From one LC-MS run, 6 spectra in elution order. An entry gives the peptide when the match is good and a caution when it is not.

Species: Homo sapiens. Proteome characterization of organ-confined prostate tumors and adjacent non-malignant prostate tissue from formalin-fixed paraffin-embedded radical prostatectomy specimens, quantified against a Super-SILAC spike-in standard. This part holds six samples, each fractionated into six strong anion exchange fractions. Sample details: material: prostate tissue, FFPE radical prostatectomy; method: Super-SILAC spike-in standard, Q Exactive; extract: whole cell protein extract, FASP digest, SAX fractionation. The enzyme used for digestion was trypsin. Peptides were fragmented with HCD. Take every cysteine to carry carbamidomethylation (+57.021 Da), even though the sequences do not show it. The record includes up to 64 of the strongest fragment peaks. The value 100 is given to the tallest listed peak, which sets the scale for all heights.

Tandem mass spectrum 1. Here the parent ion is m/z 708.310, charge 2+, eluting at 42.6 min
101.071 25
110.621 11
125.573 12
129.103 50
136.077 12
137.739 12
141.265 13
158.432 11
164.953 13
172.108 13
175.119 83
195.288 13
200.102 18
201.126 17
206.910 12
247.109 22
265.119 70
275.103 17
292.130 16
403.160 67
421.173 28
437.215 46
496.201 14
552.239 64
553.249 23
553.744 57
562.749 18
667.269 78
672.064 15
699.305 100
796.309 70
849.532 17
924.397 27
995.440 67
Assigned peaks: 101.071 immonium Q | 136.077 immonium Y | 172.108 int(QA-28) | 175.119 y1 | 200.102 int(QA) | 265.119 a2 | 275.103 b2-18 | 292.130 int(YQ) | 403.160 b3-18 | 421.173 b3 | 437.215 y3 | 552.239 y4 | 553.249 y9-18^2 | 553.744 y9-17^2 | 667.269 y5 | 699.305 parent-18^2 | 796.309 y6 | 924.397 y7 | 995.440 y8
Candidate: EYQAKEN(deam)DFDR
Conf.: confident, 99%
Alternatives: none close
Bonds covered: 7 of 10 | Neutral mass: 1414.605 Da

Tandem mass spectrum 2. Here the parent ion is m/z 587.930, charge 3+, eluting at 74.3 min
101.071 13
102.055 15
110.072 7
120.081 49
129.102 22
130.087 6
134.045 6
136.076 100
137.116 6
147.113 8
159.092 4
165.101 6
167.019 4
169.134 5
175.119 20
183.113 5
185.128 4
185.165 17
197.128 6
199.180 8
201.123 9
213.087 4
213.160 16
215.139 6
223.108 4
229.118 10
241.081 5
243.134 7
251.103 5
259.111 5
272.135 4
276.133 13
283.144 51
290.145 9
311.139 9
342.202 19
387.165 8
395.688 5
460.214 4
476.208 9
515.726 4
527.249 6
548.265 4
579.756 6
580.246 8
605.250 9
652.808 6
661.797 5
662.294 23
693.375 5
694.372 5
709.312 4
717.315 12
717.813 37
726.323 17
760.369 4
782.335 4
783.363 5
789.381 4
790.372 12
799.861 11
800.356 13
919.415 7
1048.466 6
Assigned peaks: 101.071 immonium Q | 102.055 immonium E | 120.081 immonium F | 136.076 immonium Y | 175.119 y1 | 272.135 y2-18 | 276.133 int(FQ) | 283.144 a2 | 290.145 y2 | 311.139 b2 | 395.688 y7^2 | 460.214 y8^2 | 476.208 y4 | 515.726 y9-18^2 | 579.756 y10-18^2 | 580.246 y10-17^2 | 605.250 y5 | 662.294 y11^2 | 717.315 y12-18^2 | 717.813 y12-17^2 | 726.323 y12^2 | 790.372 y7 | 799.861 y13^2 | 800.356 y13^2 isotope | 919.415 y8 | 1048.466 y9
Candidate: YFQFQEEGKEGEN(deam)R
Conf.: confident, 99%
Alternatives: none close
Bonds covered: 10 of 13 | Neutral mass: 1760.768 Da

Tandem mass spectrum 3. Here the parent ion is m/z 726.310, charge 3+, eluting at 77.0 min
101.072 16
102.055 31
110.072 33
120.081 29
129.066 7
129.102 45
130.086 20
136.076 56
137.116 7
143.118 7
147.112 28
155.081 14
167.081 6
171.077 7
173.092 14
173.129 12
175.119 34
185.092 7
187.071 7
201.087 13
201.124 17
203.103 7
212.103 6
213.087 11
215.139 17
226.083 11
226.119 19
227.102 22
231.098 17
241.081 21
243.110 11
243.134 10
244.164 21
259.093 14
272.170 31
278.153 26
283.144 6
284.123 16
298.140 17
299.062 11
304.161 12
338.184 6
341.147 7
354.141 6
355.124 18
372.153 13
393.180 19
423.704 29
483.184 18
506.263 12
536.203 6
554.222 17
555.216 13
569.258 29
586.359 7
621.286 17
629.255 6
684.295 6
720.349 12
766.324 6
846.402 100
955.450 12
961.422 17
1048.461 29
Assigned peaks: 101.072 immonium Q | 102.055 a1 | 129.102 y1-18 | 130.086 y1-17 | 147.112 y1 | 226.119 int(AGP) | 231.098 a2 | 241.081 b2-18 | 259.093 b2 | 278.153 y2 | 284.123 int(GPE) | 298.140 int(PEA) | 341.147 int(DPQ) | 354.141 int(ENQ-18) | 355.124 b3-18 | 372.153 int(ENQ) | 393.180 y3 | 423.704 y7^2 | 483.184 b4-18 | 506.263 y4 | 554.222 b5-18 | 569.258 int(PQDLD) | 621.286 y5 | 629.255 b6 | 846.402 y7 | 961.422 y8 | 1048.461 y9
Candidate: EENQAGPEATTSDPQDLDMK isolated at M+1
Conf.: probable, 90%
Alternatives: none close
Bonds covered: 10 of 19 | Neutral mass: 2175.908 Da (M+1 peak)

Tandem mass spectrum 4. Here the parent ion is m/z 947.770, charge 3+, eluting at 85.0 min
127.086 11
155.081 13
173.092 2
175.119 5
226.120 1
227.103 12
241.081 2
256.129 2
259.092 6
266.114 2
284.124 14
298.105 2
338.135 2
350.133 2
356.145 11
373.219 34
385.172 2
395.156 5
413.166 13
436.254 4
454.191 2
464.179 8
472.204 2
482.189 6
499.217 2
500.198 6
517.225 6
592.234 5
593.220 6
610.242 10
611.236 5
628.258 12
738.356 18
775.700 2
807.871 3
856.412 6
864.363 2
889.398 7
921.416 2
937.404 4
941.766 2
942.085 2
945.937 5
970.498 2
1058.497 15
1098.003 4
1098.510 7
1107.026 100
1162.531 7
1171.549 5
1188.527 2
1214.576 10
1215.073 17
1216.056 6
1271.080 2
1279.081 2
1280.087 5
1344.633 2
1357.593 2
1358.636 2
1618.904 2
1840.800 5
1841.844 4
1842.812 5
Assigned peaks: 127.086 a2 | 155.081 b2 | 175.119 y1 | 226.120 int(QP) | 227.103 int(PE) | 241.081 int(EE-18) | 256.129 a3 | 259.092 int(EE) | 266.114 b3-18 | 284.124 b3 | 338.135 int(PEE-18) | 356.145 int(PEE) | 373.219 y3 | 385.172 a4 | 395.156 b4-18 | 413.166 b4 | 436.254 int(PPQL) | 472.204 a5 | 482.189 b5-18 | 500.198 b5 | 610.242 b6-18 | 611.236 b6-17 | 628.258 b6 | 807.871 y15^2 | 889.398 y16^2 | 941.766 parent-17^3 | 945.937 y17^2 | 970.498 y9 | 1058.497 y19^2 | 1098.510 y20-17^2 | 1107.026 y20^2 | 1162.531 y21-17^2 | 1214.576 y22^2 | 1215.073 y22^2 isotope | 1279.081 y23^2
Candidate: GPEESQPPQLYAADEEEAPGTRDPTR isolated at M+1
Conf.: probable, 90%
Alternatives: none close
Bonds covered: 12 of 25 | Neutral mass: 2840.288 Da (M+1 peak)

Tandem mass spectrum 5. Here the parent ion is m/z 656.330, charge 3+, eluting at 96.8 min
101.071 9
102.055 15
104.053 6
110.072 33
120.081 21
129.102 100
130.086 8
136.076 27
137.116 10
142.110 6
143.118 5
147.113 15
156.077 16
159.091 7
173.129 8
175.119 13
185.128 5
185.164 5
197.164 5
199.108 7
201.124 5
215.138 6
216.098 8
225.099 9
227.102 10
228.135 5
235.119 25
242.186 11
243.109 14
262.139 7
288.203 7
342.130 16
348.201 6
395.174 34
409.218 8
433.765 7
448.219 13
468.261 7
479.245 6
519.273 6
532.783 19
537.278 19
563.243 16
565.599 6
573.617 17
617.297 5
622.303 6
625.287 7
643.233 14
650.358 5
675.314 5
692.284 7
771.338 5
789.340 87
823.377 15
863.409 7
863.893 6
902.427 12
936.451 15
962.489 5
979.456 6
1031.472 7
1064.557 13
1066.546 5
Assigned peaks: 101.071 immonium Q | 102.055 immonium E | 104.053 immonium M | 110.072 immonium H | 129.102 y1-18 | 130.086 y1-17 | 147.113 y1 | 159.091 immonium W | 216.098 y3-17^2 | 242.186 b2 | 262.139 y2 | 342.130 int(PED) | 348.201 int(PHL) | 395.174 y6^2 | 448.219 y3 | 468.261 b8^2 | 479.245 int(PHLM) | 532.783 b9^2 | 563.243 y4 | 643.233 int(PEDWD) | 692.284 y5 | 771.338 y6-18 | 789.340 y6 | 902.427 y7 | 1031.472 y8 | 1064.557 b9
Candidate: IKPHLMSQELPEDWDK isolated at M+1
Conf.: probable, 90%
Alternatives: none close
Bonds covered: 9 of 15 | Neutral mass: 1965.968 Da (M+1 peak)

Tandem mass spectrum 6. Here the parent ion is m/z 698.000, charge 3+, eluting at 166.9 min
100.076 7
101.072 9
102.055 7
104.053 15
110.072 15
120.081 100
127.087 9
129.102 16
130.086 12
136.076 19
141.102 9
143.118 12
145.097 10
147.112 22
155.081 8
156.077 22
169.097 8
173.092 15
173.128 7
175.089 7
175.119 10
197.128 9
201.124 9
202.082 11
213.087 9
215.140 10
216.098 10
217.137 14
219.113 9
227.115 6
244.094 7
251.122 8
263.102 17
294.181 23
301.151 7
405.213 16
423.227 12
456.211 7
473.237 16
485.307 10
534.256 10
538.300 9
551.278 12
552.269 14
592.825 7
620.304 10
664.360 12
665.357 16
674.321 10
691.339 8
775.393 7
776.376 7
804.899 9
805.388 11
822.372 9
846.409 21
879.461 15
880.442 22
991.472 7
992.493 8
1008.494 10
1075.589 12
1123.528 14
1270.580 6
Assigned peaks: 101.072 immonium Q | 102.055 immonium E | 104.053 immonium M | 120.081 immonium F | 129.102 y1-18 | 130.086 y1-17 | 145.097 a2 | 147.112 y1 | 155.081 b2-18 | 173.092 b2 | 202.082 int(SN) | 216.098 int(QS) | 219.113 int(FA) | 244.094 int(DQ) | 263.102 int(FD) | 294.181 y2 | 301.151 int(SNV) | 405.213 y3-18 | 423.227 y3 | 456.211 b5-17 | 473.237 b5 | 534.256 y4-18 | 552.269 y4 | 620.304 b6 | 665.357 y5 | 674.321 b7-17 | 691.339 b7 | 775.393 y6-18 | 776.376 y6-17 | 822.372 b8 | 880.442 y7 | 991.472 y8-17 | 1008.494 y8 | 1123.528 y9 | 1270.580 y10
Candidate: ATSNVFAMFDQSQIQ(deam)EFK
Conf.: likely, 70%
Alternatives: ATSNVFAMFDQSQ(deam)IQEFK [unlikely, 15%]
Neutral mass: 2090.978 Da